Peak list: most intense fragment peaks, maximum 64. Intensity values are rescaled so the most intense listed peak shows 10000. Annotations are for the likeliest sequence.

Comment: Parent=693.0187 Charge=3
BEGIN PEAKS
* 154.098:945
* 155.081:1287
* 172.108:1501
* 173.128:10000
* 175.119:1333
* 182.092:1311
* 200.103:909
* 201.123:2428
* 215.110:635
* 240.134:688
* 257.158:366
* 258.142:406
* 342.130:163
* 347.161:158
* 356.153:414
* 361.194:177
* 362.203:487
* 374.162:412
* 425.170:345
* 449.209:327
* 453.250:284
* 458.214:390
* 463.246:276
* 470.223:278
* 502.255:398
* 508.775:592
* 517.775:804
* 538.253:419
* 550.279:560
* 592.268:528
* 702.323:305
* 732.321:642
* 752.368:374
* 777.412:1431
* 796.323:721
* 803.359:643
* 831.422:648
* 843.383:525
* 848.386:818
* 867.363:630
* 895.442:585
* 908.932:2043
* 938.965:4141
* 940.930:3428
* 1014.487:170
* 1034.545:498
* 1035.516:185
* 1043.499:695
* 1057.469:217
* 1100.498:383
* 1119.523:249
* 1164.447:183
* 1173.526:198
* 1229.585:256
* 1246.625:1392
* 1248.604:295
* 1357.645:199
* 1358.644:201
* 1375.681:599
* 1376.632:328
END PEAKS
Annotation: y3 +SQK (362.203), y4 +T (463.246), y5 +S (550.279), y7 +LN (777.412), y8^2 +K (453.250), y9 +E (1034.545), y9^2 (517.775), y11 +PD (1246.625), y12 +E (1375.681), y16^2 (895.442), y17^2 +S (938.965), b2 +TV (201.123), b8 (831.422), b10 +PD (1043.499), y2-H2O (257.158), y2-NH3 (258.142), y9-H2O^2 (508.775), y11-NH3 (1229.585), y12-H2O (1357.645), y12-NH3 (1358.644), a2 (173.128), internal-EPD (342.130), internal-KEPD (470.223)
Plausible peptides:
1) TVSGTQKEPDEKLNSTSQK [0.99]
Chemical formula: C85H145N25O35
Calculated monoisotopic mass: 2076.0335 Da
Error: +0.4 ppm
Matched intensity: 53%
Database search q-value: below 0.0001
Neutral mass: 2076.034 Da
Order not shown by the fragments: T1-V2, G4-K7, P9-D10, L13-N14, S17-K19

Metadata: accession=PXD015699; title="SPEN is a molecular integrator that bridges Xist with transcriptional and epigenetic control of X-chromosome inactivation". Sample source (organism): Mus musculus. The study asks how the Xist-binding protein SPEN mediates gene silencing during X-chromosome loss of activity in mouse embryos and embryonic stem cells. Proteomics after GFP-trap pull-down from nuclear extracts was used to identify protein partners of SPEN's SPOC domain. Experimental condition: material: nuclear extract; extract: GFP-trap immunoprecipitate. The peptides result from digestion with trypsin. The instrument was Q Exactive HF-X, and the fragmentation method was HCD.